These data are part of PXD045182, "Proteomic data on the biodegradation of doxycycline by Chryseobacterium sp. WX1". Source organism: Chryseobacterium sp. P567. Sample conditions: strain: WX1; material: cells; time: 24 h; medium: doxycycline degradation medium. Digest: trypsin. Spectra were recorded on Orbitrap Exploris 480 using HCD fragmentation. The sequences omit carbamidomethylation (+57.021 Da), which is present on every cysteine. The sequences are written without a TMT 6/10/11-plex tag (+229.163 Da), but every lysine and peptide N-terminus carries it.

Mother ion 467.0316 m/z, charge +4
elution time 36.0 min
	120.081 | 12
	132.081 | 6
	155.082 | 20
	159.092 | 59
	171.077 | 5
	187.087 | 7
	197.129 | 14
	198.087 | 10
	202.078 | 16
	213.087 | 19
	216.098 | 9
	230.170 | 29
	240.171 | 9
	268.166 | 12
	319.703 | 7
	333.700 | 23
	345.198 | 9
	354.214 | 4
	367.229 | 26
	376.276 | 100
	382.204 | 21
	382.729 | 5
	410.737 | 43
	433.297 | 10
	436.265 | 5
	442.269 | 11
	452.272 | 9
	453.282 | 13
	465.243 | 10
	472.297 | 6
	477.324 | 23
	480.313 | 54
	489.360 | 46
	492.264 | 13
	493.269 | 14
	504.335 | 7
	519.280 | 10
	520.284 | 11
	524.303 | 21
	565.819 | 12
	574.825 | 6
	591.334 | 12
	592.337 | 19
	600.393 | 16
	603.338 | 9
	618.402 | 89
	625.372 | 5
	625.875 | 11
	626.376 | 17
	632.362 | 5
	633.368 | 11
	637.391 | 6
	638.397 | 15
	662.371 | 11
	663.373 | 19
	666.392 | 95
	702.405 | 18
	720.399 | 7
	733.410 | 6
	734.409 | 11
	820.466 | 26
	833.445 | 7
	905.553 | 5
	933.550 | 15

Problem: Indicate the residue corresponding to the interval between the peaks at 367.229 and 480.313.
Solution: Between the peaks lies a gap of 113.084, matching leucine or isoleucine (L/I), for which the residue mass is 113.084.

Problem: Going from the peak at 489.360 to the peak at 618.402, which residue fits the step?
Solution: gap=129.042; residue=glutamate (E); residue mass=129.043

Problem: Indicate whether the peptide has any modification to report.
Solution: No modification to report.

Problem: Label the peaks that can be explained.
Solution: 376.276 = y1 +K, 489.360 = y2 +I, 618.402 = y3 +E, 367.229 = b1 +H, 480.313 = b2 +L, 666.392 = b3 +W, 333.700 = b3 2+, 820.466 = b5 +PG, 410.737 = b5 2+, 933.550 = b6 +L, 524.303 = b7 2+ +N, 574.825 = b8 2+ +T, 600.393 = y3-H2O, 565.819 = b8-H2O 2+, 638.397 = a3, 905.553 = a6, 155.082 = internal-PG, 198.087 = internal-NT-H2O, 216.098 = internal-NT, 268.166 = internal-PGL, 159.092 = imm W, 230.170 = whole tag

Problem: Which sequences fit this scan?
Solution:
1) HLWPGLNTVEIK: secure

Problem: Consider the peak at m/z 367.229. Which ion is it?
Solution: Peak at m/z 367.229, assigned b1: the first residue (H), charge 1+.

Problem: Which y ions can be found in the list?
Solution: y1, y2 and y3.

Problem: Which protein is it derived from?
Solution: Glycosyl hydrolase-like 10 domain-containing protein (EG352_05010, A0AAD1DVF5, Chryseobacterium indologenes), residues 378 to 389; it is shared, with other genes numbering 4.